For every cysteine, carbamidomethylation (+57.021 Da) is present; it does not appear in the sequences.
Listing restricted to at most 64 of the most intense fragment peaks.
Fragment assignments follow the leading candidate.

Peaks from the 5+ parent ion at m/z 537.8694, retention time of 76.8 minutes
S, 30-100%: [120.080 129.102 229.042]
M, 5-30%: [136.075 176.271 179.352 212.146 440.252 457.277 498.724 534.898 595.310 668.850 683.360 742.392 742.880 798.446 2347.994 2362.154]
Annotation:
798.446,y(7)
595.310,y(10)++
668.850,y(11)++
742.392,y(12)++
457.277,b(4)
683.360,b(6)
129.102,y(1)-H2O
440.252,b(4)-NH3
120.080,imm F
136.075,imm Y
Candidates, best first:
- KTLNPEFNEEFFYDIKHSDLAK (90%)
Chemical formula: C124H181N29O38
Cleavages seen: 6 of 21
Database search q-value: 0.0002
Protein match: Rabphilin-3A (RPH3A, Q9Y2J0)
Protein positions: 611-632
Organism: Homo sapiens
Stretches of unproven order: K1-N4, P5-E6, F7-E10, Y13-I15, K16-K22

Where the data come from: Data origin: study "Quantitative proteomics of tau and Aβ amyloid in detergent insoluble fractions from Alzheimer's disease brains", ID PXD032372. The sample is from Homo sapiens. Digestion of the proteins employed Lys-N. Fragmentation: HCD; instrument: Orbitrap Eclipse.